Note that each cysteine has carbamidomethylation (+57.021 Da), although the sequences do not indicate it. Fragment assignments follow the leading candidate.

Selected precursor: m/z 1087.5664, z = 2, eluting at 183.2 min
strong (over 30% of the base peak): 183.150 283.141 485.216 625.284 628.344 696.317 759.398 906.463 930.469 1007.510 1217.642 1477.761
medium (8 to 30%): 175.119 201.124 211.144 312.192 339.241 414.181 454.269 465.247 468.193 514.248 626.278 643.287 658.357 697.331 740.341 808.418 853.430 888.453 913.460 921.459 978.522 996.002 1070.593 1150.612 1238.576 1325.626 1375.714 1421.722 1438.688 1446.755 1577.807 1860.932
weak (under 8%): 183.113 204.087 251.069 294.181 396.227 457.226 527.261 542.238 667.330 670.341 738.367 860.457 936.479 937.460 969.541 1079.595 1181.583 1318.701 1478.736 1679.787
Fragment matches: {"y6": 696.317, "y8 +PL": 906.463, "y9 +T": 1007.510, "y11 +PI": 1217.642, "y12 +T": 1318.701, "y13 +G": 1375.714, "y14 +A": 1446.755, "y15 +M": 1577.807, "y16²⁺ +Q": 853.430, "y18²⁺ +PG": 930.469, "b2 +IS": 201.124, "y8-H2O": 888.453, "y18-H2O²⁺": 921.459, "b2-H2O": 183.113, "int. PGQ": 283.141, "int. TPI-H2O": 294.181, "int. TPI": 312.192, "int. PLK": 339.241, "int. LPGQ": 396.227, "int. PGQM": 414.181, "int. PLKD": 454.269, "int. PGQMAG": 542.238, "int. PLKDGF": 658.357}
Possible peptides: {"ISLPGQMAGTPITPLKDGFTE picked at isotope +1": "90%"}
Molecular formula: C97H157N23O31S | Theoretical neutral mass: 2172.1137 Da | Backbone bonds with an ion: 11 of 20 | Precursor neutral mass: 2173.118 Da (M+1 peak) | Order not fixed by the main ion series: I1-S2, P4-G5, P11-I12, P14-L15, K16-E21

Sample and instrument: The sample was obtained from Homo sapiens. Sample conditions: material: colon mucosa biopsy; clinical group: rheumatoid arthritis, gastrointestinal healthy; method: label-free LC-MS/MS, Q Exactive Plus, positive DDA. Fragmentation technique: HCD.